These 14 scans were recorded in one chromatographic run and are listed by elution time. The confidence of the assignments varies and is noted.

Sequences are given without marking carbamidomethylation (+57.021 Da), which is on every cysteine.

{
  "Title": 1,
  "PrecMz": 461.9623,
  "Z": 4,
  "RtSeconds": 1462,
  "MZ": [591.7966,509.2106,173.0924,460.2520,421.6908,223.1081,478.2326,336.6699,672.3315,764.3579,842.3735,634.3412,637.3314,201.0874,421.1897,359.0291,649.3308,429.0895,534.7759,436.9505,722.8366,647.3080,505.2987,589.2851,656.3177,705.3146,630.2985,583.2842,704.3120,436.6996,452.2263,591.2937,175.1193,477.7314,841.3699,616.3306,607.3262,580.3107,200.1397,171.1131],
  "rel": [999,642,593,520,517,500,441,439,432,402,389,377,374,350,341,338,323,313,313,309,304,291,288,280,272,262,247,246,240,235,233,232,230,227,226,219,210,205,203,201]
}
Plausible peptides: {"TPSDGSYEQHISHMQK": "60%", "another sequence or form": "40%"}
Fragment ions:
a2: 171.1131
y15++++: 436.6996
y15++++ M+1: 436.9505
y5: 630.2985
y12++: 722.8366
Likely also present: AENLLHDHYGGR, charge 3, m/z 461.23; its peaks: y1 175.1193, b2 201.0874, y4 452.2263, y5 589.2851, y6 704.3120, y7 841.3699

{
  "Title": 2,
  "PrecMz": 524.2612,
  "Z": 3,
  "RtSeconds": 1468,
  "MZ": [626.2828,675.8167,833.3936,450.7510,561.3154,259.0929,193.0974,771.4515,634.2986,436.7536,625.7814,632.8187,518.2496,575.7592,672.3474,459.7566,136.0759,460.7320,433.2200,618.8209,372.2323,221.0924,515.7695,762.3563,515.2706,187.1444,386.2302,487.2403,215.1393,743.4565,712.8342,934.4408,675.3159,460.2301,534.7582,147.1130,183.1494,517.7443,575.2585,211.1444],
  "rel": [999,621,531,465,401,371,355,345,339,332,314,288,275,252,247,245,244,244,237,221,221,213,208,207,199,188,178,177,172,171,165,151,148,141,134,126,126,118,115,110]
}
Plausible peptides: {"EEDRDRIPGPVCK": "90%"}
Share of listed intensity explained: 10%
Bonds covered: 4 of 12
Residues whose order the peaks leave open: D3-G9, P10-V11
Fragment ions:
y1: 147.1130
b2: 259.0929
b9++: 534.7582
b11++: 632.8187
b12++: 712.8342

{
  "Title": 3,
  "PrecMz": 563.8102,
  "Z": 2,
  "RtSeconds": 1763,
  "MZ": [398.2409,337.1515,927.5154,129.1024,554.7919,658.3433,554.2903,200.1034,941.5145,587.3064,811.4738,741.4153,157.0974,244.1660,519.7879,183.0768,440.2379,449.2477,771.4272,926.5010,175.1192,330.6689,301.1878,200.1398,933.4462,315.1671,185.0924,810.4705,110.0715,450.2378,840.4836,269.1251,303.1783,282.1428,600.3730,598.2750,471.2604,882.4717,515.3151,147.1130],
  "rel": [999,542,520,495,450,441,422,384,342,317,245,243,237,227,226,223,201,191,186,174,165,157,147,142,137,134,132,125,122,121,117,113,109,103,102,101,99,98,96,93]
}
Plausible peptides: {"AQSVETLPPGK": "99%"}
Share of listed intensity explained: 37%
Bonds covered: 6 of 10
Residues whose order the peaks leave open: A1-Q2, E5-L7, P9-G10
Fragment ions:
y1-H2O: 129.1024
y1: 147.1130
b2-NH3: 183.0768
b2: 200.1034
b3-H2O: 269.1251
y3: 301.1878
internal QSV: 315.1671
y4: 398.2409
y7: 741.4153
y8: 840.4836
y9: 927.5154
Likely also present: EPQLAFHQR, charge 2, m/z 563.30; its peaks: y1 175.1192, y2 303.1783, y3 440.2379, y4 587.3064, y5 658.3433, y6 771.4272

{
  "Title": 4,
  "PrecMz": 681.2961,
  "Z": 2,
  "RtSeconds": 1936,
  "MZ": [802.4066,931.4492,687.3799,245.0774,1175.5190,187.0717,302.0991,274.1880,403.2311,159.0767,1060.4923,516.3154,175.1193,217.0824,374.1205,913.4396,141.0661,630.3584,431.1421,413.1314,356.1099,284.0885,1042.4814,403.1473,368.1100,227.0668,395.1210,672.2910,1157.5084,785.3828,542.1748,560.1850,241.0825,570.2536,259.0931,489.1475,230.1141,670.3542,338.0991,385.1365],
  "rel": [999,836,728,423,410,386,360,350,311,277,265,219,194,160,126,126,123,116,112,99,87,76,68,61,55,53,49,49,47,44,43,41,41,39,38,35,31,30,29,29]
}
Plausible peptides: {"GEDEEDGNLEVR": "99%"}
Share of listed intensity explained: 95%
Bonds covered: 10 of 11
Residues whose order the peaks leave open: G1-E2
Fragment ions:
a2: 159.0767
y1: 175.1193
b2: 187.0717
internal ED-CO: 217.0824
internal ED-H2O: 227.0668
internal EE-H2O: 241.0825
internal ED: 245.0774
internal EE: 259.0931
y2: 274.1880
b3-H2O: 284.0885
b3: 302.0991
internal EDE-H2O: 356.1099
internal EDE: 374.1205
a4: 403.1473
y3: 403.2311
b4-H2O: 413.1314
b4: 431.1421
internal DEED: 489.1475
y4: 516.3154
b5-H2O: 542.1748
b5: 560.1850
y5: 630.3584
y6-NH3: 670.3542
precursor-H2O++: 672.2910
y6: 687.3799
y7-NH3: 785.3828
y7: 802.4066
y8-H2O: 913.4396
y8: 931.4492
y9-H2O: 1042.4814
y9: 1060.4923
y10-H2O: 1157.5084
y10: 1175.5190

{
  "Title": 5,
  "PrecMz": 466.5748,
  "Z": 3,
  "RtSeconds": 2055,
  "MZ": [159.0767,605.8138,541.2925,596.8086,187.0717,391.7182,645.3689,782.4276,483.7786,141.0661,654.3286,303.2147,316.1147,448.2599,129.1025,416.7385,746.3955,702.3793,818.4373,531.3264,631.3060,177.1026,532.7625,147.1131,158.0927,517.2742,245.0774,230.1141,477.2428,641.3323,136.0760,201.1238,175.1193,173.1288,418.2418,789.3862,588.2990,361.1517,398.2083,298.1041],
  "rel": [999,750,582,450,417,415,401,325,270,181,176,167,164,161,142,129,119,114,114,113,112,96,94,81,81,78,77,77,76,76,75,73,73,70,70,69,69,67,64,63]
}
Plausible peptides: {"KAFSGYLGPDQSK": "90%"}
Share of listed intensity explained: 9%
Bonds covered: 3 of 12
Residues whose order the peaks leave open: K1-Y6, G8-S12
Fragment ions:
y1-H2O: 129.1025
immonium Y: 136.0760
y1: 147.1131
y4-H2O++: 230.1141
y6: 631.3060
b6: 654.3286
Likely also present: DAEDALHNLDRK, charge 3, m/z 466.23; its peaks: b2 187.0717, y2 303.2147, b3 316.1147, y3 418.2418, y4 531.3264, y5 645.3689, y6 782.4276

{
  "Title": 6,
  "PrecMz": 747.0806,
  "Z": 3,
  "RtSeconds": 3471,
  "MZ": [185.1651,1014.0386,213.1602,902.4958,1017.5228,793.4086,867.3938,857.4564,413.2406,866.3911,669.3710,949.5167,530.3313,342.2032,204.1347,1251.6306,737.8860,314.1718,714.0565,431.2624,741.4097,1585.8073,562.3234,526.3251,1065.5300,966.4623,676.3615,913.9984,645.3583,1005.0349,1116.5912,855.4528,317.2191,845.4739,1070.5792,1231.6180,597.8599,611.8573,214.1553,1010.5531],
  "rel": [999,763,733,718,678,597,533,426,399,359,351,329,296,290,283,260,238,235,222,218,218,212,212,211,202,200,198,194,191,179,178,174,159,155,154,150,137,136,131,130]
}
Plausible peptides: {"VLEALKPEKDVDGVTDVNLGK": "99%"}
Share of listed intensity explained: 82%
Bonds covered: 16 of 20
Residues whose order the peaks leave open: P7-K9, V14-T15, G20-K21
Fragment ions:
a2: 185.1651
y2: 204.1347
b2: 213.1602
internal LEA: 314.1718
y3: 317.2191
b3: 342.2032
b4: 413.2406
y4: 431.2624
b5: 526.3251
y5: 530.3313
b10++: 562.3234
b11++: 611.8573
y6: 645.3583
b12++: 669.3710
y19+++: 676.3615
y20+++: 714.0565
precursor-NH3+++: 741.4097
y15++: 793.4086
y8: 845.4739
b16++: 855.4528
y16++: 857.4564
y9: 902.4958
y17++: 913.9984
y18++: 949.5167
y19-H2O++: 1005.0349
y19++: 1014.0386
y10: 1017.5228
y20++: 1070.5792
y11: 1116.5912
y12: 1231.6180
y15: 1585.8073

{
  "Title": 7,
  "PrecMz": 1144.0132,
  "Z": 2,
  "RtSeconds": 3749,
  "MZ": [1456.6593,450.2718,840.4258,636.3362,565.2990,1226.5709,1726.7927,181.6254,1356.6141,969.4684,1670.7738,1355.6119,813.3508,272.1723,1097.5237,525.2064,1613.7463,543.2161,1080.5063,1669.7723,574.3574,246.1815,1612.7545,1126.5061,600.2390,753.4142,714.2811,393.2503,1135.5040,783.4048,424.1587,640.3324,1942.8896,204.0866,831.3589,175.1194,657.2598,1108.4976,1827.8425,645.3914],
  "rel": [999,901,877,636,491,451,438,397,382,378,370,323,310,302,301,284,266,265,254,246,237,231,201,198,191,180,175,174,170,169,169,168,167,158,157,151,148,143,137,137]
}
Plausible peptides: {"GGGSSGGTGGGVTEEQEGFADGFVK": "99%"}
Share of listed intensity explained: 78%
Bonds covered: 16 of 24
Residues whose order the peaks leave open: G1-G7, G11-V12, V24-K25
Fragment ions:
y2: 246.1815
y3: 393.2503
y4: 450.2718
b8-H2O: 543.2161
y5: 565.2990
b9-H2O: 600.2390
y6: 636.3362
b10-H2O: 657.2598
b11-H2O: 714.2811
y7: 783.4048
b12-H2O: 813.3508
b12: 831.3589
y8: 840.4258
y9: 969.4684
y10-NH3: 1080.5063
y10: 1097.5237
precursor-NH3++: 1135.5040
y11: 1226.5709
y12: 1355.6119
y12 M+1: 1356.6141
y13: 1456.6593
y15: 1612.7545
y15 M+1: 1613.7463
y16: 1669.7723
y16 M+1: 1670.7738
y17: 1726.7927
y18: 1827.8425

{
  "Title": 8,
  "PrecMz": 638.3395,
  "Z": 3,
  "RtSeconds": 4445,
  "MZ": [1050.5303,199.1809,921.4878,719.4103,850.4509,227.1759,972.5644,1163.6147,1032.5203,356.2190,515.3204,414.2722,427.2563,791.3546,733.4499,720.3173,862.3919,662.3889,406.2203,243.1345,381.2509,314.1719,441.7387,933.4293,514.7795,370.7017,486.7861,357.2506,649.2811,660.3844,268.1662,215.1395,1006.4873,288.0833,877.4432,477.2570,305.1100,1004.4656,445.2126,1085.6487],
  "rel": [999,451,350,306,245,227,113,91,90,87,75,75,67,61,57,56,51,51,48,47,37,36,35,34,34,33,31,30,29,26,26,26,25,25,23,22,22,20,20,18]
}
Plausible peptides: {"DGDCPAVIIPSKPLFQR": "90%"}
Share of listed intensity explained: 7%
Bonds covered: 5 of 16
Residues whose order the peaks leave open: D1-D3, P5-I8, P10-K12, P13-R17
Fragment ions:
b3: 288.0833
y8++: 486.7861
y5: 660.3844
y13++: 733.4499
y8: 972.5644
y9: 1085.6487
Likely also present: IIEAMGFTGPLK, charge 2, m/z 638.85; its peaks: b2 227.1759, b3 356.2190, y3 357.2506, y4 414.2722, b4 427.2563, y5 515.3204, y6 662.3889, y7 719.4103, y8 850.4509, y9 921.4878, y10 1050.5303, y11 1163.6147

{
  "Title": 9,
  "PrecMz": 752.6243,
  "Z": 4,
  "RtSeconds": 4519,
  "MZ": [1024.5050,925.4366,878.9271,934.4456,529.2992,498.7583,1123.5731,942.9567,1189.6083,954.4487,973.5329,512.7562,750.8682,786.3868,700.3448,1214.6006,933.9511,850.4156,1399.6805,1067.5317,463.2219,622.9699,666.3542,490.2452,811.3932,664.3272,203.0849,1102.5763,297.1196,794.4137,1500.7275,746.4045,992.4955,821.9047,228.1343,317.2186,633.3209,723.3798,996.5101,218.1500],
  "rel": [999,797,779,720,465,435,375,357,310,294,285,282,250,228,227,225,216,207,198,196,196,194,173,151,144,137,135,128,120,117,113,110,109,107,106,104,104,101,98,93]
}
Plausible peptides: {"AGMPHGLFNVVQGGAATGQFLCQHPDVAK": "99%"}
Share of listed intensity explained: 80%
Bonds covered: 19 of 28
Residues whose order the peaks leave open: A1-L7, G18-Q19, P25-D26, A28-K29
Fragment ions:
y2: 218.1500
internal VQ: 228.1343
y3: 317.2186
b9++: 463.2219
b10++: 512.7562
y5: 529.2992
b7: 664.3272
y6: 666.3542
y12++: 700.3448
y13++: 750.8682
y14++: 786.3868
y7: 794.4137
b8: 811.3932
y15++: 821.9047
y16++: 850.4156
y17++: 878.9271
b9: 925.4366
y18-H2O++: 933.9511
y18-NH3++: 934.4456
y18++: 942.9567
y8: 954.4487
y19++: 992.4955
a10: 996.5101
b10: 1024.5050
y9: 1067.5317
b11: 1123.5731
y10: 1214.6006
y12: 1399.6805
y13: 1500.7275

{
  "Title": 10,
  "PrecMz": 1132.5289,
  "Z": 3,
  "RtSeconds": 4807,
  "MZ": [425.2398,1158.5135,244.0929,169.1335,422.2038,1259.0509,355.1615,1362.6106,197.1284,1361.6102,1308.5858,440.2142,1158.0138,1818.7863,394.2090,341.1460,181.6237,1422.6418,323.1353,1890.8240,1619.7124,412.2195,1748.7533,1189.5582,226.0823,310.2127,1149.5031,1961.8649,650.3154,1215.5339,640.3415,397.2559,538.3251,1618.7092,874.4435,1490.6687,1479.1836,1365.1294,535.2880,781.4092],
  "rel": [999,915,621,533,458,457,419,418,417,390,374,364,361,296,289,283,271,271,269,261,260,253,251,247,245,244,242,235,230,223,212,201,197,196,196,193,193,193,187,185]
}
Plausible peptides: {"ENPVLDIVSNPEQAAAEEQGDNNSSFNEHLK": "90%"}
Share of listed intensity explained: 78%
Bonds covered: 13 of 30
Residues whose order the peaks leave open: E1-N2, L5-I7, V8-N10, P11-A15, A16-E17, E18-Q19, G20-D21, N22-S24, N27-E28, H29-K31
Fragment ions:
internal PV-CO: 169.1335
internal PV: 197.1284
b2-H2O: 226.0823
b2: 244.0929
internal PVL: 310.2127
b3-H2O: 323.1353
b3: 341.1460
internal PEQ: 355.1615
y6++: 394.2090
y3: 397.2559
a4: 412.2195
b4-H2O: 422.2038
internal PVLD: 425.2398
b4: 440.2142
b5-H2O: 535.2880
internal PVLDI: 538.3251
y5: 640.3415
b6-H2O: 650.3154
b7: 781.4092
y7: 874.4435
y21-NH3++: 1149.5031
y21++: 1158.0138
y21++ M+1: 1158.5135
y10: 1189.5582
y12: 1361.6102
y12 M+1: 1362.6106
y14: 1618.7092
y14 M+1: 1619.7124
y16: 1818.7863

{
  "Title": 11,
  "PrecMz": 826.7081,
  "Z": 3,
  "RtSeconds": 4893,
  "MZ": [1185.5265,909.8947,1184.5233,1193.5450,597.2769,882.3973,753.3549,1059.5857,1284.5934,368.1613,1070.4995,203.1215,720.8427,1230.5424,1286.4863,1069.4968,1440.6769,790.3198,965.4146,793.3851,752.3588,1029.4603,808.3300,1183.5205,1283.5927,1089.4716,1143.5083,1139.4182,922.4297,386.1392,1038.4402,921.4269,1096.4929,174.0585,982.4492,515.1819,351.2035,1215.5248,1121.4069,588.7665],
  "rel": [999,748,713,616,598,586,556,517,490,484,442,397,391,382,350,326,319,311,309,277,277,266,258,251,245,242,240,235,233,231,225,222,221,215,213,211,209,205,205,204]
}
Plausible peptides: {"VMPFSSACGTPLSNFESNQNYK": "90%"}
Share of listed intensity explained: 23%
Bonds covered: 6 of 21
Residues whose order the peaks leave open: V1-T10, P11-L12, S17-K22
Fragment ions:
a2: 203.1215
y12++: 720.8427
y6: 753.3549
y7: 882.3973
y8: 1029.4603
b10: 1038.4402
y9: 1143.5083
y10: 1230.5424
y12: 1440.6769

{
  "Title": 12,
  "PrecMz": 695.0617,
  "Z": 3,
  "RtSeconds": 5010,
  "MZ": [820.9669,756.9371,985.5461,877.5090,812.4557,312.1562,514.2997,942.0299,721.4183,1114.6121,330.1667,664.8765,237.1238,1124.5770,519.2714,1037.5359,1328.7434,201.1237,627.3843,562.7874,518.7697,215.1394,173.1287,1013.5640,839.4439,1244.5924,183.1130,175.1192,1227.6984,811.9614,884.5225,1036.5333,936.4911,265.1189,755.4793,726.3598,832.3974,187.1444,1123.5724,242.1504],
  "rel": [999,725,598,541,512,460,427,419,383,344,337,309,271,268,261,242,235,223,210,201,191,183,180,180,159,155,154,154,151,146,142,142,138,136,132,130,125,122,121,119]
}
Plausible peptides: {"LSEIQALTLTEEKLPLER": "99%"}
Share of listed intensity explained: 77%
Bonds covered: 15 of 17
Residues whose order the peaks leave open: P15-E17
Fragment ions:
a2: 173.1287
y1: 175.1192
b2-H2O: 183.1130
internal LT-CO: 187.1444
b2: 201.1237
internal LT: 215.1394
internal IQ: 242.1504
b3-H2O: 312.1562
b3: 330.1667
y4: 514.2997
y5: 627.3843
y11++: 664.8765
y12++: 721.4183
y6: 755.4793
y13++: 756.9371
y14-H2O++: 811.9614
y14-NH3++: 812.4557
y14++: 820.9669
y15++: 877.5090
y7: 884.5225
y16++: 942.0299
y17++: 985.5461
y8: 1013.5640
y9: 1114.6121
y10: 1227.6984
y11: 1328.7434

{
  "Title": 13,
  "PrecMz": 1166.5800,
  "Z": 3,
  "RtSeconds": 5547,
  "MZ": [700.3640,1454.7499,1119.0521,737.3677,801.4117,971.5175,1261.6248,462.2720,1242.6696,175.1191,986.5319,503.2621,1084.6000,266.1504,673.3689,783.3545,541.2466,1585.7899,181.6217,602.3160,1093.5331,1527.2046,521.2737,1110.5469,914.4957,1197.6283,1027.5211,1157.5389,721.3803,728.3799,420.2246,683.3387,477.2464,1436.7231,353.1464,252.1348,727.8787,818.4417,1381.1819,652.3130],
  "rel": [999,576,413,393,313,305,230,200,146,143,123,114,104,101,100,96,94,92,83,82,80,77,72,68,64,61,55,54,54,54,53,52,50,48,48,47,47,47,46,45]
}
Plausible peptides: {"GAM(ox)PPAPVPTGTPAPPGPATMMPDGTLGLTPPTTER": "90%"}
Share of listed intensity explained: 84%
Bonds covered: 13 of 35
Residues whose order the peaks leave open: G1-A6, P7-V8, P9-T12, P13-A14, P15-M21, P23-D24, G25-T26, P31-E35
Fragment ions:
y1: 175.1191
internal PPG: 252.1348
internal PPA: 266.1504
internal PAPPG: 420.2246
internal PPAPV: 462.2720
b6-CH4SO: 477.2464
internal PPGPAT: 521.2737
b6: 541.2466
b8-CH4SO: 673.3689
y6-NH3: 683.3387
y6: 700.3640
y14++: 727.8787
y14++ M+1: 728.3799
b8: 737.3677
y7: 801.4117
y8: 914.4957
y9: 971.5175
y10: 1084.6000
b12: 1093.5331
y22-NH3++: 1110.5469
y22++: 1119.0521
b14-CH4SO: 1197.6283
y12: 1242.6696
b14: 1261.6248
y28++: 1381.1819
y14: 1454.7499
y15: 1585.7899

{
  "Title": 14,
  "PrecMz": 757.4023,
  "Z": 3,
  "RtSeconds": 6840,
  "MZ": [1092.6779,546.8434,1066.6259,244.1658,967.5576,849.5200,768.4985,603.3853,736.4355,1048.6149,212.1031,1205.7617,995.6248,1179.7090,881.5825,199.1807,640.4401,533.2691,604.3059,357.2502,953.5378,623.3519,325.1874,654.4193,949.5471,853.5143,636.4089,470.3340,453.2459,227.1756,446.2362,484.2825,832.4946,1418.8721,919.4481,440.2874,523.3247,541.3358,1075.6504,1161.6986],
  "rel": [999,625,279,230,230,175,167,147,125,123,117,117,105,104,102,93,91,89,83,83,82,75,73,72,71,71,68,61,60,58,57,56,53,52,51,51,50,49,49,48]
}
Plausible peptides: {"LEQADIILGVLDASDLASPSSR": "60%", "another sequence or form": "40%"}
Fragment ions:
y4: 446.2362
y5: 533.2691
y6: 604.3059
y9: 919.4481
b9: 953.5378
Likely also present: LLGGVTIAQGGVLPNIQAVLLPK, charge 3, m/z 757.80; its peaks: b2 227.1756, y2 244.1658, y3 357.2502, b5 440.2874, y4 470.3340, b6 541.3358, y6 640.4401, b7 654.4193, y7 768.4985, b9 853.5143, y8 881.5825, b11 967.5576, y9 995.6248, b12 1066.6259, y10 1092.6779, b13 1179.7090, y11 1205.7617, y14 1418.8721

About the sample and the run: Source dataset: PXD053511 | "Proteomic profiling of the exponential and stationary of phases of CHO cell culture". Sample origin: Cricetulus griseus. Recorded for this sample: strain: CHO-K1GS (non-antibody producing); material: cell pellet; medium: CD FortiCHO with 4 mM L-glutamine; treatment: cycloheximide before harvest; dose: 100 µg/ml for 5 min; time: 96 h (exponential phase). Digestion: trypsin. These are HCD spectra acquired on Orbitrap Eclipse.